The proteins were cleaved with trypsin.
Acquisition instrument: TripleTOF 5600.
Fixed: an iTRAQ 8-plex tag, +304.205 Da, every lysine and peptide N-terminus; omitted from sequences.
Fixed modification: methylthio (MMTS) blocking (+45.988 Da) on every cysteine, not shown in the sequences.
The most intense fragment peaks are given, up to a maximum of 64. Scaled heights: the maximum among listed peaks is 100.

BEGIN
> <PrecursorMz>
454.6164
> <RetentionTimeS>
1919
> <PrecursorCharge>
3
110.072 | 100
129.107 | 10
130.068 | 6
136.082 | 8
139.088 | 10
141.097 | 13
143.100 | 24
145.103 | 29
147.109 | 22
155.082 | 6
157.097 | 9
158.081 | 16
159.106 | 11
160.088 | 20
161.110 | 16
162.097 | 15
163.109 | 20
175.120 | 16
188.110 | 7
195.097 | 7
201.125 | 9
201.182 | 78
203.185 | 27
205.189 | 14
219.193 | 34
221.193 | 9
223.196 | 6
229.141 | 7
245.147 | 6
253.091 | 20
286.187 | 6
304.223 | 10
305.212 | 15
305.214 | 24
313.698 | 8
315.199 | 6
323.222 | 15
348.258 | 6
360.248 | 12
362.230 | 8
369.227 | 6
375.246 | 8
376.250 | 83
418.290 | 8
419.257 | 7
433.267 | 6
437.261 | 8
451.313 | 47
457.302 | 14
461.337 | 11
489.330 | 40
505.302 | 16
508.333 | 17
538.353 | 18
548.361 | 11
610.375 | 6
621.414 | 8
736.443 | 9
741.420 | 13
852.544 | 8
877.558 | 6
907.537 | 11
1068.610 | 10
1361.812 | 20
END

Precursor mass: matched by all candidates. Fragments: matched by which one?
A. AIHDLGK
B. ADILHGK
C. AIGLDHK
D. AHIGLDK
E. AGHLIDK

Choice A, AIHDLGK.

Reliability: 99%
Fragment ions: 451.31 -> y1 | 508.33 -> y2 | 621.41 -> y3 | 736.44 -> y4 | 437.26 -> y5^2+ | 376.25 -> b1 | 489.33 -> b2 | 313.70 -> b3^2+ | 741.42 -> b4 | 348.26 -> a1 | 461.34 -> a2 | 110.07 -> H immonium | 305.21 -> tag ion